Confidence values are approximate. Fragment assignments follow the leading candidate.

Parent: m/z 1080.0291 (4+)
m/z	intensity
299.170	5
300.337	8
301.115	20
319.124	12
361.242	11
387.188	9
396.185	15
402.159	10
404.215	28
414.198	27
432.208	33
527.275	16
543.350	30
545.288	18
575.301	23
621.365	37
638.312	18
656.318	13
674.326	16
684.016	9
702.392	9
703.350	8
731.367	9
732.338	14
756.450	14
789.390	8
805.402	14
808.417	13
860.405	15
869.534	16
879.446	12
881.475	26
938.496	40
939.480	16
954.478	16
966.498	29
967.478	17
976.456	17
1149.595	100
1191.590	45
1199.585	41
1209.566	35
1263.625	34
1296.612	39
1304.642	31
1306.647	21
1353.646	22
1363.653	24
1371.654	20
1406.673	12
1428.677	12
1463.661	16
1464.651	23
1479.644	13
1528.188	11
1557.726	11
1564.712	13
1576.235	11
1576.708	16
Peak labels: 1149.60: y10; 1199.59: y20^2; 938.50: y8; 621.37: y5; 1263.63: y11; 432.21: b5; 404.22: a5; 414.20: b5-H2O; 881.48: y7; 575.30: y10^2; 1306.65: y22^2; 301.12: b4-H2O; 545.29: b6; 674.33: b7; 527.28: b6-H2O; 1463.66: b14; 860.41: b8; 732.34: b14^2; 656.32: y16^3; 319.12: b4; 361.24: y3; 1576.24: b28-NH3^2; 387.19: internal-SDAL
Sequence: SSSGLLEWDSKSDALETLGFLNHYQM[+15.9949]KNPNGPYPYTLK
P(correct): 0.90
Modified residues: oxidation on M26
Chemical formula: C194H290N48O62S
Calculated mass: 4316.0736 Da
Bonds covered: 15 of 37
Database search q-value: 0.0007
Taxon: Mus musculus
Measured neutral mass: 4316.087 Da

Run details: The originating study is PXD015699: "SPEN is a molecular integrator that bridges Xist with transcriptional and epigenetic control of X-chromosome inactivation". Sampled organism(s): Mus musculus. Conditions of this sample: material: nuclear extract; extract: GFP-trap immunoprecipitate. Digestion enzyme: trypsin. For these measurements the instrument was Q Exactive HF-X and fragmentation was done by HCD.